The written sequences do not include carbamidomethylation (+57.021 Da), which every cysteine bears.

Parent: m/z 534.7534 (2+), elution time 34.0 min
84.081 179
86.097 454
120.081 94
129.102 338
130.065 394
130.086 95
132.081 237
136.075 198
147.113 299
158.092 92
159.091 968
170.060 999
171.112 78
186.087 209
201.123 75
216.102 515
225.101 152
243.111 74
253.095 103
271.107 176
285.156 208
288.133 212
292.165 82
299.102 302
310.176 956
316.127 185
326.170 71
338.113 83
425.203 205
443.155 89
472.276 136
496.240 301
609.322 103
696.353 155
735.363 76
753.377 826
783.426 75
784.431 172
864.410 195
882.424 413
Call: WEGSIADYK (99%)
Elemental formula: C49H69N11O16
Share of listed intensity explained: 60%
Cleavages seen: 8 of 8
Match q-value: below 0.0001
Protein's organism: Sordaria macrospora
Measured neutral mass: 1067.492 Da
Peak annotations:
| m/z | ion |
|---|---|
| 159.09 | immonium W |
| 310.18 | y2 |
| 753.38 | y7 |
| 86.10 | immonium L/I |
| 882.42 | y8 |
| 129.10 | y1-H2O |
| 496.24 | y4 |
| 147.11 | y1 |
| 288.13 | a2 |
| 425.20 | y3 |
| 136.08 | immonium Y |
| 864.41 | y8-H2O |
| 316.13 | b2 |
| 84.08 | immonium K-NH3 |
| 696.35 | y6 |
| 609.32 | y5 |
| 130.09 | y1-NH3 |
| 292.17 | y2-H2O |
| 735.36 | y7-H2O |
| 201.12 | int SI |

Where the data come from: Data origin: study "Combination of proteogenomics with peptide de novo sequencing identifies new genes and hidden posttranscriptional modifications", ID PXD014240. Taxon: Sordaria macrospora. Conditions of this sample: strain: R19027 (wild type); genotype: wild type; genome: PRJNA391581; material: mycelium; time: 7 days; medium: BMM liquid medium; method: trypsin digestion, pH 8. Cleavage enzyme: trypsin.